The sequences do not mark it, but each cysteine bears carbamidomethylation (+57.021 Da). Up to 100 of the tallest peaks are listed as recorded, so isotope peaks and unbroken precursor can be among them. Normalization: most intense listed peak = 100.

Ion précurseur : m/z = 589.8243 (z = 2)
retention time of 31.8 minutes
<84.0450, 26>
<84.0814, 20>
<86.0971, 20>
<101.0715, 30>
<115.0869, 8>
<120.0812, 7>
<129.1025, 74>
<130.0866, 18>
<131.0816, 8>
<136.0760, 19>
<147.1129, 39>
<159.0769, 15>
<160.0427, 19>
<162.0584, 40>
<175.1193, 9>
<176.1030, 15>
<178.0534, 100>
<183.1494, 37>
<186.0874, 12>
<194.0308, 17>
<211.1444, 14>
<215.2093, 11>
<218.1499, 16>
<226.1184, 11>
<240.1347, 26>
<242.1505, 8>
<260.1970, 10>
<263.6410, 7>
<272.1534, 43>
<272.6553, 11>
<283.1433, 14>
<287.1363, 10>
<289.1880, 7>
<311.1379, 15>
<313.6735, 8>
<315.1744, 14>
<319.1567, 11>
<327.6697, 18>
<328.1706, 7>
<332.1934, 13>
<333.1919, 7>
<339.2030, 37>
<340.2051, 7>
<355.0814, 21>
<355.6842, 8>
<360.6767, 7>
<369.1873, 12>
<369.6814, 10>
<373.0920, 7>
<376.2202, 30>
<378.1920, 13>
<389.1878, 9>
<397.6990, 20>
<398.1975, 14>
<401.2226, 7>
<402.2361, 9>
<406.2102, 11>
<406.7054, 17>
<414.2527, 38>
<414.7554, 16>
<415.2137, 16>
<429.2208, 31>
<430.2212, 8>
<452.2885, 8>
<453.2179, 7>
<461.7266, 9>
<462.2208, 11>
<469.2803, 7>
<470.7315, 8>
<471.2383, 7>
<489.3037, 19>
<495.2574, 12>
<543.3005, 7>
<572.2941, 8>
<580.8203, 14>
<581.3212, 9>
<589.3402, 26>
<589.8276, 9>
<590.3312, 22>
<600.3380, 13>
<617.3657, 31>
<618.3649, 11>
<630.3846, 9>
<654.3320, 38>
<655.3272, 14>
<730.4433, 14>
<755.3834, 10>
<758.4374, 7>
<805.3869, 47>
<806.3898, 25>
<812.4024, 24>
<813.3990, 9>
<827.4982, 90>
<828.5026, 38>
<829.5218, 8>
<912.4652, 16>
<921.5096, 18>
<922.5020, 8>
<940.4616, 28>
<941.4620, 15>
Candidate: EKYQLQEIK - 90%
Modified residues: none; Molecular formula: C53H87N13O17; Error: -0.2 ppm; Intensity explained: 19%; Bond coverage: 5 of 8; From protein: Light harvesting complex protein (LHCP4, D8LCR7); Taxon: Ectocarpus siliculosus; Precursor neutral mass: 1177.634 Da; Residues whose order the peaks leave open: E1-K2, L5-E7
Peak identities:
84.0450 imm(E-H2O)
84.0814 imm(K-NH3)
86.0971 imm(L/I)
101.0715 imm(Q)
129.1025 y1-H2O
130.0866 y1-NH3
136.0760 imm(Y)
147.1129 y1
240.1347 b2-H2O
260.1970 y2
580.8203 prec-H2O²⁺
581.3212 prec-H2O²⁺ M+1
589.8276 prec²⁺
630.3846 y5
758.4374 y6
921.5096 y7

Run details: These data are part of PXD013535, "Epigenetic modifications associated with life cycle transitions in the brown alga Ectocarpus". Derived from Ectocarpus siliculosus. Proteolytic enzyme: trypsin. Instrument used: Q Exactive HF-X. Fragmentation used: HCD.